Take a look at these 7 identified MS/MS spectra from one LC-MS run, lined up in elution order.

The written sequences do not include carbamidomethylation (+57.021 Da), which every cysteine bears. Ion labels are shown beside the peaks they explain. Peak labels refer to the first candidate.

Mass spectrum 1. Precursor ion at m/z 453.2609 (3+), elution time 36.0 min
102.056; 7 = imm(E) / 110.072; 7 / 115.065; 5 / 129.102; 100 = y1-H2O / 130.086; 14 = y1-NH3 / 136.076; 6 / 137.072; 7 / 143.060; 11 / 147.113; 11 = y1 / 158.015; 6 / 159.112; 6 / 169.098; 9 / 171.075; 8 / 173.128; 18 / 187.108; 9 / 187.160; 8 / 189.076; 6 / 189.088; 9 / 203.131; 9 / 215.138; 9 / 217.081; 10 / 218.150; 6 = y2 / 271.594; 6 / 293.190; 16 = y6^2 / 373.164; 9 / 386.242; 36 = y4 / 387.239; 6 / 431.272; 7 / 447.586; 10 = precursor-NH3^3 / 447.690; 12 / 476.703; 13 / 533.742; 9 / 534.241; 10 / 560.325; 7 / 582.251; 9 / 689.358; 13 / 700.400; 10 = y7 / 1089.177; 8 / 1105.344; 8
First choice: KLESVTDAKPAAK (fairly high)

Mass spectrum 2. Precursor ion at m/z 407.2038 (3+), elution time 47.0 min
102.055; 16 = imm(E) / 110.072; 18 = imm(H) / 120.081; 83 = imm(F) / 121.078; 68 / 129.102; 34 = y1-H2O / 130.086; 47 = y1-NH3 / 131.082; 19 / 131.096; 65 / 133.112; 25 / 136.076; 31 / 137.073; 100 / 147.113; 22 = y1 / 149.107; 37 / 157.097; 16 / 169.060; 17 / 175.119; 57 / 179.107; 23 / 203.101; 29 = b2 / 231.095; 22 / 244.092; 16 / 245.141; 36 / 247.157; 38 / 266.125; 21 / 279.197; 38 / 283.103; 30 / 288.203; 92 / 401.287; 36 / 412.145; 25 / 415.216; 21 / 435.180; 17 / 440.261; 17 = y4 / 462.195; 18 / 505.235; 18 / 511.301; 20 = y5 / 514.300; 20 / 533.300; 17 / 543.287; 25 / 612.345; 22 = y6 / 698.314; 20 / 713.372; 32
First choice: TTEEFTAGHVK (high)

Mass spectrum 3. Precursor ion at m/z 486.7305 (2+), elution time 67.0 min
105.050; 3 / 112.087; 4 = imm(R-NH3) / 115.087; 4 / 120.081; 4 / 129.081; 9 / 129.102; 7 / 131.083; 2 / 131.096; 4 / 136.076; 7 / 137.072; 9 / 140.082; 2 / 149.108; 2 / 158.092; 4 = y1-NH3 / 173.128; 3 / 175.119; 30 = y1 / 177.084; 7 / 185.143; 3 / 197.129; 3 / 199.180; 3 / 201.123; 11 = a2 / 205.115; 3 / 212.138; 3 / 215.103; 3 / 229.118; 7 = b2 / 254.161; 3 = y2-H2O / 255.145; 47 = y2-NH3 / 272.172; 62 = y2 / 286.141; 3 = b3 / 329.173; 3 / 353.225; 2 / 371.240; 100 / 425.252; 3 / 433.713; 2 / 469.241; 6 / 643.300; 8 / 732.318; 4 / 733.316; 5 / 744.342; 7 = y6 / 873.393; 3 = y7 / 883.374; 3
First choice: VEGWNDPR (high)

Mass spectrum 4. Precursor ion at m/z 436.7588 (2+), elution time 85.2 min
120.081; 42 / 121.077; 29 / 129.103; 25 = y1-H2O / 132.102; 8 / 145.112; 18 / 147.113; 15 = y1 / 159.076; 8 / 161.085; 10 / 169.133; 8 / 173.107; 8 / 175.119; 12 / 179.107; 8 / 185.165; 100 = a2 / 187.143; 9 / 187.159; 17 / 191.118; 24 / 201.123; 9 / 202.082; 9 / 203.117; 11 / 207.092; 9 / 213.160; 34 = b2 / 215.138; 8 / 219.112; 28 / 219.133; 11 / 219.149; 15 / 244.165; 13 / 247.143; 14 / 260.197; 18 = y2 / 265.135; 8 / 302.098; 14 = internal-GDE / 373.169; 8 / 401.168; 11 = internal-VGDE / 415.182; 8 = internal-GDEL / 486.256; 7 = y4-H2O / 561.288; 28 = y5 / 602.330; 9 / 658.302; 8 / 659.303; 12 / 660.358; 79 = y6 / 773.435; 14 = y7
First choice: VLVGDELK (high)

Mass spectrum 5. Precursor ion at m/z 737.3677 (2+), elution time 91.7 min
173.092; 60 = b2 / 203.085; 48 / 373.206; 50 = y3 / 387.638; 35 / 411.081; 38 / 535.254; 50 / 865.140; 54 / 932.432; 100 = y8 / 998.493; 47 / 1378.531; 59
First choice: TALQQPSYPDPEK (fairly high)

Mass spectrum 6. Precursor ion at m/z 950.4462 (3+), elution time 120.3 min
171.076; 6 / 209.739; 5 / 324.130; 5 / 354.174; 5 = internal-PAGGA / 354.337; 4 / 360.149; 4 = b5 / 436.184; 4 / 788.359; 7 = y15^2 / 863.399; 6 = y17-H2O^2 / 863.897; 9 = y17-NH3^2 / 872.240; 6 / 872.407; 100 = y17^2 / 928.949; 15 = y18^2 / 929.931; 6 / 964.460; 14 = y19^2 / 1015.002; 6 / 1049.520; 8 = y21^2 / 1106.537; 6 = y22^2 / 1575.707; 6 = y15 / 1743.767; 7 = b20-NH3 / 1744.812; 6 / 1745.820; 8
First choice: GGSTGYDNAVALPAGGAGDEEELAKENEK (fairly high)

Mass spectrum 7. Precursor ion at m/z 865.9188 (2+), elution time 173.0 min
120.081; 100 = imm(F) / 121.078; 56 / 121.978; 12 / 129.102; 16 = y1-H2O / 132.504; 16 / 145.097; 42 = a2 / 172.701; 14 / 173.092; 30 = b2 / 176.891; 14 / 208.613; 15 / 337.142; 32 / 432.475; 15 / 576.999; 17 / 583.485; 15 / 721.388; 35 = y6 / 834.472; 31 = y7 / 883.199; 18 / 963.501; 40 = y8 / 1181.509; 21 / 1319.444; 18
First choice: TAFGDEFEIGEQIFK (fairly high)

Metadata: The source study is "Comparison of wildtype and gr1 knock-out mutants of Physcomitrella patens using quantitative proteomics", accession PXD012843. The specimen is from Physcomitrium patens. Recorded for this sample: material: protonema; treatment: high light; time: 1 h; mixed genotypes: wild type background (plastid roGFP2 sensor line) and gr1 knockout. The proteins had been digested by trypsin. Acquired on Q Exactive with HCD.